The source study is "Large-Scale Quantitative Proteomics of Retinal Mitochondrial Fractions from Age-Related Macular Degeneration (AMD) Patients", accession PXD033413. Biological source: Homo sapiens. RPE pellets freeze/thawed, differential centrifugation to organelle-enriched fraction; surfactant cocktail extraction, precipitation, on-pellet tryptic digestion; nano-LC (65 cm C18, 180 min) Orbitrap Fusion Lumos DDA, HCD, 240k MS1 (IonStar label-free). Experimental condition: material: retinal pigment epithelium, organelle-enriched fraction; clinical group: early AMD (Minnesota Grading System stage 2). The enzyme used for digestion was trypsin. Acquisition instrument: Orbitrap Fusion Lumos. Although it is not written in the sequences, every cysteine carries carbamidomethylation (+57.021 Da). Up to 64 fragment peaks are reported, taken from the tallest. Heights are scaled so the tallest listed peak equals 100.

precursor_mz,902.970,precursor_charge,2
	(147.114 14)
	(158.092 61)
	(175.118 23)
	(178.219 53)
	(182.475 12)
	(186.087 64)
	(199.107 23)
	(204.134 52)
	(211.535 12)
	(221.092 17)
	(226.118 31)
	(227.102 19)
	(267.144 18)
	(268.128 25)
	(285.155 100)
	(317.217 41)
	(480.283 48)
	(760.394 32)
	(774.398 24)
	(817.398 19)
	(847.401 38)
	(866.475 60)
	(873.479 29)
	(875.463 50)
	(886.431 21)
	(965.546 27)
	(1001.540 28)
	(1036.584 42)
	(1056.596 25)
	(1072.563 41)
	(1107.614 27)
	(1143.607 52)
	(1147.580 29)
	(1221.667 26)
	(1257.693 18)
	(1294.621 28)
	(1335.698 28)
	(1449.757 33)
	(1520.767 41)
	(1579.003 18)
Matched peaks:
- 147.114: y1+
- 158.092: a2+
- 186.087: b2+
- 204.134: y2+
- 267.144: b3-H2O+
- 268.128: b3-NH3+
- 285.155: b3+
- 317.217: y3+
- 480.283: y4+
- 866.475: y7+
- 965.546: y8+
- 1036.584: y9+
- 1107.614: y10+
- 1221.667: y11+
- 1335.698: y12+
- 1449.757: y13+
- 1520.767: y14+
ID: NAVANNNAAVCLLYLGK
Match confidence: firm
Alternative assignments: n/a
Elemental formula: C78H129N23O24S
Monoisotopic mass: 1803.9302 Da
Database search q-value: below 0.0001
Order not fixed by the main ion series: N1-A2, C11-L13